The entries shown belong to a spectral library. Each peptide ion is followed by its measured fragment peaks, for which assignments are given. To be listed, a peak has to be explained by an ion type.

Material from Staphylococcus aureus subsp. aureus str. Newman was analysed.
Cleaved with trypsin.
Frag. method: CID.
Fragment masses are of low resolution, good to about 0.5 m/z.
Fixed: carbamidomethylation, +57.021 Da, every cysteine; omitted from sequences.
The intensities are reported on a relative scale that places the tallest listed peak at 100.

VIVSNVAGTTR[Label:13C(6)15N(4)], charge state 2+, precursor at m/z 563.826
185.2 | 15 a2 or y1; 213.1 | 20 b2; 286.2 | 4 y2; 312.2 | 9 b3; 387.3 | 5 y3; 444.3 | 33 y4; 457.7 | 19 y9++; 495.3 | 7 b5-H2O; 497.4 | 5 y5-H2O; 513.2 | 9 b5;
514.3 | 10 y10++; 515.3 | 62 y5; 554.7 | 57 p-H2O++; 594.4 | 4 b6-H2O; 595.4 | 10 b6-NH3; 612.4 | 28 b6; 614.4 | 17 y6; 666.4 | 10 b7-NH3; 683.4 | 17 b7; 728.5 | 17 y7;
815.5 | 50 y8; 841.6 | 5 b9; 896.5 | 6 y9-H2O; 897.6 | 8 y9-NH3; 914.5 | 100 y9
Probability correct: 0.99